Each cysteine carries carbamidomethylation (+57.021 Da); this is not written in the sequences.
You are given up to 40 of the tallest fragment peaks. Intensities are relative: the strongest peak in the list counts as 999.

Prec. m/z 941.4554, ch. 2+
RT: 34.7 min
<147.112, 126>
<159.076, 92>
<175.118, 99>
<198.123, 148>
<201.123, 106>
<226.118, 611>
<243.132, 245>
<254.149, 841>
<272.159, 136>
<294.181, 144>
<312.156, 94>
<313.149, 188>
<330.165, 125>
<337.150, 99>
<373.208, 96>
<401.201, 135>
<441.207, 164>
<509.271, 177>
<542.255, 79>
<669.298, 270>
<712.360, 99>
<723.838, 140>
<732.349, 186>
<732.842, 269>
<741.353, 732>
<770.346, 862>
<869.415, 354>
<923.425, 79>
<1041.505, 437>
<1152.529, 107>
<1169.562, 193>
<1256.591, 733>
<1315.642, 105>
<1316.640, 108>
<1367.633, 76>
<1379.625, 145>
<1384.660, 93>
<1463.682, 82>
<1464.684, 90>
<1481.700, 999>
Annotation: 147.112: y(1) | 294.181: y(2) | 509.271: y(4) | 669.298: y(5) | 770.346: y(6) | 869.415: y(7) | 1041.505: y(9) | 1169.562: y(10) | 1256.591: y(11) | 1384.660: y(12) | 1481.700: y(13) | 741.353: y(13)(2+) | 159.076: b(2) | 272.159: b(3) | 401.201: b(4) | 923.425: y(8)-NH3 | 1152.529: y(10)-NH3 | 1367.633: y(12)-NH3 | 1463.682: y(13)-H2O | 1464.684: y(13)-NH3 | 732.349: y(13)-H2O(2+) | 732.842: y(13)-NH3(2+) | 254.149: b(3)-H2O | 373.208: a(4) | 198.123: PQ-CO internal | 201.123: SL internal | 226.118: PQ internal | 243.132: LE internal | 312.156: SLE-H2O internal | 313.149: PQS internal | 330.165: SLE internal | 441.207: PQSQ internal | 542.255: PQSQT internal
Interpretation: ASLEPQSQTAVTCSQFK - 99%
PTMs: only the fixed ones | Monoisotopic mass: 1880.8938 Da | Error: +1.3 ppm | Backbone bonds with an ion: 13 of 16 | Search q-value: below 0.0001

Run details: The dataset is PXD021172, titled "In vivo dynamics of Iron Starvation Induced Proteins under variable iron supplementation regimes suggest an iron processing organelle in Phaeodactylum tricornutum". Sample from Phaeodactylum tricornutum. Conditions of this sample: material: cells. Protein digestion was performed with trypsin. The data come from Q Exactive Plus.